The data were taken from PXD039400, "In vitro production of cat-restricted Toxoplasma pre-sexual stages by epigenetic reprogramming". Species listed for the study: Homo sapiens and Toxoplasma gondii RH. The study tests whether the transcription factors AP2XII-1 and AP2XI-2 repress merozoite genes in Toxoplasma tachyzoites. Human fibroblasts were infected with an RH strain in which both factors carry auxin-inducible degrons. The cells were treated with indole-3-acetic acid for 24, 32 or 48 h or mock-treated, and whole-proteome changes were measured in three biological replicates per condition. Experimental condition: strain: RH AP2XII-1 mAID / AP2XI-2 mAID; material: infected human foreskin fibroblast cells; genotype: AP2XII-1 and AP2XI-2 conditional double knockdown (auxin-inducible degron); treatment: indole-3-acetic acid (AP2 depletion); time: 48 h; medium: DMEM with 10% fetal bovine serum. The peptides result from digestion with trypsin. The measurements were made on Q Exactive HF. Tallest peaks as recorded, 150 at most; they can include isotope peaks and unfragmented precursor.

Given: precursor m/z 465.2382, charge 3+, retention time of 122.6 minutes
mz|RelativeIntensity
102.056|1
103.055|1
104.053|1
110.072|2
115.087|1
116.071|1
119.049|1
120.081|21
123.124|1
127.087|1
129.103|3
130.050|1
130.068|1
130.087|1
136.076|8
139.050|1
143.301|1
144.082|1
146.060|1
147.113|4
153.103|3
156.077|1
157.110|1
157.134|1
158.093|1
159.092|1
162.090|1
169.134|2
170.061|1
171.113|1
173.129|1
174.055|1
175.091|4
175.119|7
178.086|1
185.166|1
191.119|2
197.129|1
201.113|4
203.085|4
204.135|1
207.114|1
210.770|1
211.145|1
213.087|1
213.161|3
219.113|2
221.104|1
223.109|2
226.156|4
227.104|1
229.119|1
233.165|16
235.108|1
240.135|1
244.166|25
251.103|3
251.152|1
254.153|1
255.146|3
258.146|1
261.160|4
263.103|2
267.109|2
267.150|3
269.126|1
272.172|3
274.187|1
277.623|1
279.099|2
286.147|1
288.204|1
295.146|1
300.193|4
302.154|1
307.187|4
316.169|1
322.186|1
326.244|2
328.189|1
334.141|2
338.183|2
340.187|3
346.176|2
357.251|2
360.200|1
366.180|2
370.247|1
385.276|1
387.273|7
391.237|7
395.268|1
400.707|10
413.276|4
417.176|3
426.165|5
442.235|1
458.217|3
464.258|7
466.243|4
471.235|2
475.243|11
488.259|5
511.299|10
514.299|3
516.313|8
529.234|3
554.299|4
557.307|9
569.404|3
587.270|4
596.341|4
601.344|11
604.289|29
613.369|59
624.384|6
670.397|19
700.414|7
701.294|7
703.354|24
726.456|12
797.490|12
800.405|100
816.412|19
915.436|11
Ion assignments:
* 175.12 = y1
* 338.18 = y2
* 475.24 = y3
* 604.29 = y4
* 703.35 = y5
* 800.41 = y6
* 400.71 = y6++
* 915.44 = y7
* 458.22 = y7++
* 261.16 = b2
* 157.11 = y1-H2O
* 158.09 = y1-NH3
* 233.17 = a2
* 169.13 = PV-CO internal
* 191.12 = FA-CO internal
* 197.13 = PV internal
* 213.09 = DP internal
* 219.11 = FA internal
* 229.12 = VE internal
* 267.11 = EH internal
* 267.15 = FF-CO internal
* 295.15 = FF internal
* 334.14 = FAD internal
* 366.18 = FFA internal
* 102.06 = imm. E
* 110.07 = imm. H
* 120.08 = imm. F
* 136.08 = imm. Y
Sequence: LFFADPVEHYR
ID confidence: high
Next best: none found
Modified residues: none
Precursor mass error: +7.3 ppm
Cleavages seen: 8 of 10
Apparently also in the isolation window: MALPELVR (2+), giving b2 203.09, y2 274.19, b3 316.17, y3 387.27, y4 516.31, y5 613.37, y6 726.46, y7 797.49